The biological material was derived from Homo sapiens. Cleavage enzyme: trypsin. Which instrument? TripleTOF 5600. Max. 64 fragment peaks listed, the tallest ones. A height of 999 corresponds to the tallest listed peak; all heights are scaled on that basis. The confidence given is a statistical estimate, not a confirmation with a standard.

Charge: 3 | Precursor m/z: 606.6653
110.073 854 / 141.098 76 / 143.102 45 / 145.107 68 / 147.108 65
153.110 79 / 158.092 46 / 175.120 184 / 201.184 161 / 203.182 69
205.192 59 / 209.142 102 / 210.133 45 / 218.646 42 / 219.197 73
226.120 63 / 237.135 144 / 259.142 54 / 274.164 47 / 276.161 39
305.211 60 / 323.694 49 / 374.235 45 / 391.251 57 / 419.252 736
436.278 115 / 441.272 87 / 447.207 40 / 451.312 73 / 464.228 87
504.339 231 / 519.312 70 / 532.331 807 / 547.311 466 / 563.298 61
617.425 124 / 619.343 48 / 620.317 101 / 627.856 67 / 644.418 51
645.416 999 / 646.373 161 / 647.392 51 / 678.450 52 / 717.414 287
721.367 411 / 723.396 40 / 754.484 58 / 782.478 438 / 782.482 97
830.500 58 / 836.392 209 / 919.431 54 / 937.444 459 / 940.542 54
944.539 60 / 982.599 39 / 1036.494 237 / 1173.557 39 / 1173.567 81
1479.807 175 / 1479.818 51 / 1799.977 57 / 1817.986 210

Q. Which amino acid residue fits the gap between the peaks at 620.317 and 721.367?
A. Gap: 101.050 | Match: threonine (T) | Residue mass: 101.048

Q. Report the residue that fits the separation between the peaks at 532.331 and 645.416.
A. The gap equals 113.085 and corresponds to leucine or isoleucine (L/I), which has a residue mass of 113.084.

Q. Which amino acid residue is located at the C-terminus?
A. Arginine [R].

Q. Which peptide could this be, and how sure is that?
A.
- [+304.2054]-NLLHVTDTGVGMTR (very strong, 99%)

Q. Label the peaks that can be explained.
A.
b(3)	645.416
H immonium	110.073
b(2)	532.331
b(1)	419.252
y(9)	937.444
y(7)	721.367
y(10)	1036.494
a(2)	504.339
precursor	1817.986
y(8)	836.392
y(1)	175.120
HV internal	237.135
a(3)	617.425
HV-CO internal	209.142
y(6)	620.317
b(4)	782.482
b(5)++	441.272
y(4)	464.228
y(11)	1173.567
y(5)	563.298
intact tag	305.211
a(4)	754.484
y(2)-NH3	259.142
y(9)-H2O	919.431
b(9)-H2O++	619.343
y(1)-NH3	158.092
y(4)-NH3	447.207
b(6)	982.599

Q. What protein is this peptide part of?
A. Endoplasmin (HSP90B1, P14625), residues 143 to 156.